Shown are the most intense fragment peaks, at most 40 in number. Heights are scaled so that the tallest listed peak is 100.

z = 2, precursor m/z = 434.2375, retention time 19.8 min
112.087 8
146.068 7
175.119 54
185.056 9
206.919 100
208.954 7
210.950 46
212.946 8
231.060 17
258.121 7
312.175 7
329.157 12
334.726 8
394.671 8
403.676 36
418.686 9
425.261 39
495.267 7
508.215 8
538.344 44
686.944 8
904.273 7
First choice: DDVLIHR - 99%
Elemental formula: C37H62N12O12; Calculated monoisotopic mass: 866.4610 Da; Explained intensity: 37%; Bonds covered: 5 of 6; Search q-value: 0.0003; Source protein: Uncharacterized protein (PFDSM3638_01060, A0A5C0XMC2); Location: 24-30; Order not fixed by the main ion series: none
Fragment matches: 175.119 is y1; 312.175 is y2; 425.261 is y3; 538.344 is y4; 231.060 is b2; 112.087 is imm(R-NH3)

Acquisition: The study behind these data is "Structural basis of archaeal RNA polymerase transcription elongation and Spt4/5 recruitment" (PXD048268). The sample originates from Pyrococcus furiosus. Cleavage enzyme: trypsin. Spectrometer: Q Exactive HF.